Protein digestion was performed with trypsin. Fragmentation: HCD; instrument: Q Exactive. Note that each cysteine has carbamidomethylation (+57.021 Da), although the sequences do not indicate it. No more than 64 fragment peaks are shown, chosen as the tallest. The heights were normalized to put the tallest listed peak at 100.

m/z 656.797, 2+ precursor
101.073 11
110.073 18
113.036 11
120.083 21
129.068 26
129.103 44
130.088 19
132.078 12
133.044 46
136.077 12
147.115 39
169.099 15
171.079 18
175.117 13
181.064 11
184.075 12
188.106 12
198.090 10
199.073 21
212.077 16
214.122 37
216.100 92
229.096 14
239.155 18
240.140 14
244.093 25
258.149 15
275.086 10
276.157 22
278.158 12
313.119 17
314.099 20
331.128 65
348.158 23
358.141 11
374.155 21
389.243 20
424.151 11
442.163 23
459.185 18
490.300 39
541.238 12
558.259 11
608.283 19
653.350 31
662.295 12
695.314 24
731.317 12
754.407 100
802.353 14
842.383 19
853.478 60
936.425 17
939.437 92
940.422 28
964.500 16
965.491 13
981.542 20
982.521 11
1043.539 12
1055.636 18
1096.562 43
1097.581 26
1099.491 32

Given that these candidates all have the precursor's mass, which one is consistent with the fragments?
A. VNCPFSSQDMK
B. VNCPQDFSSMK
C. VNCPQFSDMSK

(A)
Ion types: b and y; matched: 9 for A, 6 for B and 5 for C.

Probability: 0.99
Matched peaks: 147.115 -> y1, 278.158 -> y2, 608.283 -> y5, 695.314 -> y6, 348.158 -> y6^2, 842.383 -> y7, 939.437 -> y8, 214.122 -> b2, 374.155 -> b3, 129.103 -> y1-18, 130.088 -> y1-17, 541.238 -> y9-18^2, 313.119 -> int SQD-18, 331.128 -> int SQD, 101.073 -> imm. Q, 120.083 -> imm. F, 133.044 -> imm. C(cam)